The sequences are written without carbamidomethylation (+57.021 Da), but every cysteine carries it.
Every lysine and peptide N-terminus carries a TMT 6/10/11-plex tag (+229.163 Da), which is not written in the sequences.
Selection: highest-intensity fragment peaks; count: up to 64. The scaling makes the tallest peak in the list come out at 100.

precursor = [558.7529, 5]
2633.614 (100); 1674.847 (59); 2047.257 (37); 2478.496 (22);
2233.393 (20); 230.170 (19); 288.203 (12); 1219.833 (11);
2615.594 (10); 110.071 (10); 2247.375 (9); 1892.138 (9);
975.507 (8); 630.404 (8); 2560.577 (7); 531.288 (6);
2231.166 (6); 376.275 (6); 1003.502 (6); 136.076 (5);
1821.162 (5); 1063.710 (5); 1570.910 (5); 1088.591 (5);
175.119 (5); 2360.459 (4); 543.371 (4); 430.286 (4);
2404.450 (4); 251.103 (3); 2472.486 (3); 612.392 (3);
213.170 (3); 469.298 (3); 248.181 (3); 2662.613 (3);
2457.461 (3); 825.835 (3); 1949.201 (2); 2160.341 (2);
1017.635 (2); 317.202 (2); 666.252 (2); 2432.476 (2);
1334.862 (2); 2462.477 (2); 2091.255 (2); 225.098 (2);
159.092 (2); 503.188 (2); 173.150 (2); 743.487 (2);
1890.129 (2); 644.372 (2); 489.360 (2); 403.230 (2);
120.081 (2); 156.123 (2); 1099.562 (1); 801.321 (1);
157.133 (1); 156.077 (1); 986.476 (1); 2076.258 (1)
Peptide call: SLLSLPEKEDKKEK, probability 0.99
Modified residues: only the fixed ones; Chemical formula: C112[13C]20H226N23[15N]5O35; Theoretical neutral mass: 2788.7288 Da; Mass error: -0.2 ppm; Bond coverage: 9 of 13; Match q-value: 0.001; Measured neutral mass: 2788.728 Da; Order taken from the database: P6-E7, K8-E9, K11-E13
What each peak is: {"2047.257": "y9", "230.170": "intact tag", "1219.833": "y4", "2247.375": "y11", "630.404": "b4", "376.275": "y1", "1821.162": "y7", "1570.910": "b10", "2360.459": "y12", "543.371": "b3", "430.286": "b2", "612.392": "b4-18", "2160.341": "y10", "317.202": "b1", "1334.862": "y5", "743.487": "b5"}

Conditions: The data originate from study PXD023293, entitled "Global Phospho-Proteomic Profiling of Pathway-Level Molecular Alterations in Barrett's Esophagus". Biological source: Homo sapiens. Sample conditions: material: esophageal biopsy; multiplexed: Barrett's esophagus, paired adjacent normal and non-Barrett's control biopsies. Digestion enzyme: trypsin. The peptides were measured on Q Exactive HF-X. Note that fragments of known charge are reported as if singly charged.